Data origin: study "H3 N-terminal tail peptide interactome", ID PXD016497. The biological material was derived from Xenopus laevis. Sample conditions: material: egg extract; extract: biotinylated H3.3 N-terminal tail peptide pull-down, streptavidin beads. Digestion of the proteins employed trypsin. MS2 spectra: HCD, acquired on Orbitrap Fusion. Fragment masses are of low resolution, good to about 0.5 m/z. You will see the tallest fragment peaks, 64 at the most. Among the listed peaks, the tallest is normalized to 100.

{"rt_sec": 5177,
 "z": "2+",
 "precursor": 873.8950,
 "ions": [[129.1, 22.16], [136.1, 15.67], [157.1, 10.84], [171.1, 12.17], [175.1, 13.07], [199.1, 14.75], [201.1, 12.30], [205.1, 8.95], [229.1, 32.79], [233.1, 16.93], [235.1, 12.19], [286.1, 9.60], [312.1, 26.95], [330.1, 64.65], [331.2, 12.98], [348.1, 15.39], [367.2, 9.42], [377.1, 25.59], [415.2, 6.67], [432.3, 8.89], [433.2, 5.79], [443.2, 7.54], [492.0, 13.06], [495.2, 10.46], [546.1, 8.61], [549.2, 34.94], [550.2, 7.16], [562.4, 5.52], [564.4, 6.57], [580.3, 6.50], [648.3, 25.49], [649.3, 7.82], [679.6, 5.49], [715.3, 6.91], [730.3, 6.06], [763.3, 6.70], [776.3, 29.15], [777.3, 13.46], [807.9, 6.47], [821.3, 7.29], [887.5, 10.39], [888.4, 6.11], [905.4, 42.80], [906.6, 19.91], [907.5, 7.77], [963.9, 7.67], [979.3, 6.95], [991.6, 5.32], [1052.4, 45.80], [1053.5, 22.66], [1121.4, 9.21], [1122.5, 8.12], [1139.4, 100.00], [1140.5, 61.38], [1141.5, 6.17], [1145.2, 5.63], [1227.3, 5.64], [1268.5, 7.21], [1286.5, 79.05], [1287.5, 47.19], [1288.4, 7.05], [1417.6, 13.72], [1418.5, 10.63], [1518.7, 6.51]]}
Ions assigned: 175.1 is y_1 | 377.1 is y_3 | 549.2 is y_5 | 648.3 is y_6 | 776.3 is y_7 | 905.4 is y_8 | 1052.4 is y_9 | 1139.4 is y_10 | 1286.5 is y_11 | 1417.6 is y_12 | 1518.7 is y_13 | 229.1 is b_2 | 330.1 is b_3 | 157.1 is y_1-H2O | 1121.4 is y_10-H2O | 1268.5 is y_11-H2O | 312.1 is b_3-H2O | 443.2 is b_4-H2O | 201.1 is a_2 | 580.3 is a_5 | 550.2 is y_5 iso1 | 649.3 is y_6 iso1 | 777.3 is y_7 iso1 | 906.6 is y_8 iso1 | 1053.5 is y_9 iso1 | 1122.5 is y_10-H2O iso1 | 1140.5 is y_10 iso1 | 1287.5 is y_11 iso1 | 1418.5 is y_12 iso1
Best hit: IDTMFSFEQVGDAMR
Match probability: 99%
Other candidates: none
Modified residues: none; Theoretical neutral mass: 1745.7753 Da; Mass error: +0.1 ppm; Residues the ladder does not order: I1-D2, G11-D12, A13-M14